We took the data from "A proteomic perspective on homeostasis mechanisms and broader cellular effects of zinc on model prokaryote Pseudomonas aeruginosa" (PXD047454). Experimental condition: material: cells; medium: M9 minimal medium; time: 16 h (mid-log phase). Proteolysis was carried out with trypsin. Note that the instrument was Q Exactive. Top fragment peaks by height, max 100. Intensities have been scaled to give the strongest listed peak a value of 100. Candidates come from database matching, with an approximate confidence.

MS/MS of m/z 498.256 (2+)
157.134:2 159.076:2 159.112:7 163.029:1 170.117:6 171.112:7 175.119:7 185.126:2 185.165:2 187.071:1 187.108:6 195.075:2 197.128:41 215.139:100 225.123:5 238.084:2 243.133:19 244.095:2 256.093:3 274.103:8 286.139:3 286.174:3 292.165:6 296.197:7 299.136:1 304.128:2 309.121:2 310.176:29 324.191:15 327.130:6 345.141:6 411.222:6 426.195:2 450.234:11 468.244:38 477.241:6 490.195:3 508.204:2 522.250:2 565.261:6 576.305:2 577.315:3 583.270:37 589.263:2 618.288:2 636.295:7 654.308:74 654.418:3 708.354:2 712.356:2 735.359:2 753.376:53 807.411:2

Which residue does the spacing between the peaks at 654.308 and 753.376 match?
The spacing comes out at 99.068. That corresponds to valine (V), residue mass 99.068.

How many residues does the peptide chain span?
Residues: 9.

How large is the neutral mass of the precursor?
The calculation (m/z − 1.00728) × 2 returns 994.497 Da.

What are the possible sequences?
EIVADGTYK
How sure: confident, 99%

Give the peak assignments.
a2 (215.139), y6 (654.308), y7 (753.376), y4 (468.244), y5 (583.270), y2 (310.176), b2 (243.133), b3-18 (324.191), y4-18 (450.234), int. DGT (274.103), int. VA (171.112), y6-18 (636.295), y5-18 (565.261), int. ADGT (345.141), y2-18 (292.165), y3 (411.222), b2-18 (225.123), int. DGT-18 (256.093), int. VAD (286.139), y7-18 (735.359), int. GT (159.076), int. AD (187.071)

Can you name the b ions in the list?
b2.

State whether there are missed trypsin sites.
It has none.

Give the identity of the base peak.
The peak at m/z 215.139 is assigned to a2, which represents the first 2 residues (EI), charge 1+, minus CO.